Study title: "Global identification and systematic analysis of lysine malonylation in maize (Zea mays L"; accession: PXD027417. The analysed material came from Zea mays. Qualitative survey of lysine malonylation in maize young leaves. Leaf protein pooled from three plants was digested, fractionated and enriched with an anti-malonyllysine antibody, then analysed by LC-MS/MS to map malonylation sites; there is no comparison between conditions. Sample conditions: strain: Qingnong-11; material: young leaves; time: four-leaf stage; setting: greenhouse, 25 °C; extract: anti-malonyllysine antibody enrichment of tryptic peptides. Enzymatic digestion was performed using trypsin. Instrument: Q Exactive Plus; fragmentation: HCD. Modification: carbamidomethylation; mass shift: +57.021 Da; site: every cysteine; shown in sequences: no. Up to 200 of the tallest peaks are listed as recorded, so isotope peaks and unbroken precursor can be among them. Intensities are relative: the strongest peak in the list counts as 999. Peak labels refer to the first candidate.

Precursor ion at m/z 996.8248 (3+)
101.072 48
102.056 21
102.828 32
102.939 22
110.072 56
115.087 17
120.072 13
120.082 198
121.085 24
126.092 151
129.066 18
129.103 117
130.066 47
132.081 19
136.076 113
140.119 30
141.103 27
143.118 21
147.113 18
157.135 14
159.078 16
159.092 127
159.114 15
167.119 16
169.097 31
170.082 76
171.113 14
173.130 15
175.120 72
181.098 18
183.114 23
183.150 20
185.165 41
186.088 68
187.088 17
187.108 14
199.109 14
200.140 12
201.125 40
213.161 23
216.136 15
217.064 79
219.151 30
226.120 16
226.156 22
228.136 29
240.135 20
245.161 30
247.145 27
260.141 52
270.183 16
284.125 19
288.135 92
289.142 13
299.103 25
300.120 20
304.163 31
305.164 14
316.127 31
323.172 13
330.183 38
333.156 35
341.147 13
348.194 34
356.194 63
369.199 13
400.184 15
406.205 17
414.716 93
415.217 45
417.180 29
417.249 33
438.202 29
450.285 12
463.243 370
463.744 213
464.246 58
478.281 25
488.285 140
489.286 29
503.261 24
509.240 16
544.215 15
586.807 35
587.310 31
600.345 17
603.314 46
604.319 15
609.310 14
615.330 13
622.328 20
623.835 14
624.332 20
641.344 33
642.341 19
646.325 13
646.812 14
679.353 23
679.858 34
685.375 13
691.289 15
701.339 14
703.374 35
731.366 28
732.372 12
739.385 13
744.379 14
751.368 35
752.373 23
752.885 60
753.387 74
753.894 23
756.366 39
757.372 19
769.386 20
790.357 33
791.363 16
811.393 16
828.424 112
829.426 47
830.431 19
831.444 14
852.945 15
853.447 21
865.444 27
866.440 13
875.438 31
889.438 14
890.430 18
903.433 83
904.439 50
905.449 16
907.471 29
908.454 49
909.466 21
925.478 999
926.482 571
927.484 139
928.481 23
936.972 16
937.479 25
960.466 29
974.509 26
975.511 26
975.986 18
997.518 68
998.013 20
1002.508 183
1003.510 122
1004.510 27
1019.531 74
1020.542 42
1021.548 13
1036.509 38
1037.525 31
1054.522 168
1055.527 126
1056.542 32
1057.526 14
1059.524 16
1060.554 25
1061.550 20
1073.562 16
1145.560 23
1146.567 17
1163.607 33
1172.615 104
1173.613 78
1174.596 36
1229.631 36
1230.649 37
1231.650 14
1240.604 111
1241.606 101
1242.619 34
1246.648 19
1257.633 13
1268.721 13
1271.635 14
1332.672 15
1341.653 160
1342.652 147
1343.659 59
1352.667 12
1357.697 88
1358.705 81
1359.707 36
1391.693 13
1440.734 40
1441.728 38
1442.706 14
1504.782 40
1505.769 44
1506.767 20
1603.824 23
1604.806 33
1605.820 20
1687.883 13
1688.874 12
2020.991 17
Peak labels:
mz,ion
175.120,y1
304.163,y2
417.249,y3
488.285,y4
603.314,y5
731.366,y6
828.424,y7
414.716,y7++
925.478,y8
463.243,y8++
1054.522,y9
1240.604,y10
1341.653,y11
1440.734,y12
213.161,b2
270.183,b3
478.281,b5
641.344,b6
756.366,b7
903.433,b8
1002.508,b9
701.339,b12++
811.393,y7-NH3
406.205,y7-NH3++
907.471,y8-H2O
908.454,y8-NH3
1036.509,y9-H2O
185.165,a2
450.285,a5
875.438,a8
974.509,a9
129.066,internal GA
173.130,internal VT-CO
183.114,internal VT-H2O
186.088,internal GQ
201.125,internal VT
219.151,internal FV-CO
226.120,internal PQ
228.136,internal VGA
247.145,internal FV
260.141,internal TW-CO
288.135,internal TW
316.127,internal WE
323.172,internal PPQ
330.183,internal FVT-H2O
333.156,internal GQF
341.147,internal PQD
348.194,internal FVT
400.184,internal K(+86.00)GQ
417.180,internal TWE
438.202,internal PPQD
509.240,internal PPQDA
622.328,internal PPQDAI
101.072,Q immonium
102.056,E immonium
110.072,H immonium
120.082,F immonium
136.076,Y immonium
159.092,W immonium
121.085,F immonium isotope
187.088,internal GQ isotope
289.142,internal TW isotope
305.164,y2 isotope
415.217,y7++ isotope
463.744,y8++ isotope
464.246,y8++ 2nd isotope
489.286,y4 isotope
604.319,y5 isotope
642.341,b6 isotope
732.372,y6 isotope
757.372,b7 isotope
829.426,y7 isotope
830.431,y7 2nd isotope
831.444,y7 3rd isotope
904.439,b8 isotope
905.449,b8 2nd isotope
909.466,y8-NH3 isotope
926.482,y8 isotope
927.484,y8 2nd isotope
928.481,y8 3rd isotope
975.511,a9 isotope
1003.510,b9 isotope
1004.510,b9 2nd isotope
1037.525,y9-H2O isotope
1055.527,y9 isotope
1056.542,y9 2nd isotope
1241.606,y10 isotope
1242.619,y10 2nd isotope
1342.652,y11 isotope
1343.659,y11 2nd isotope
1441.728,y12 isotope
Peptide matches:
1) LVGAHYDFVK(+86.00)GQFVTWEPPQDAIER (prob. 99%)
Mods: malonylation on K10
Elemental formula: C138H198N34O41
Calculated mass: 2987.4454 Da
Matched intensity: 67%
Cleavages seen: 20 of 24
Measured neutral mass: 2987.453 Da
Order not shown by the fragments: L1-V2, A4-H5, K10-Q12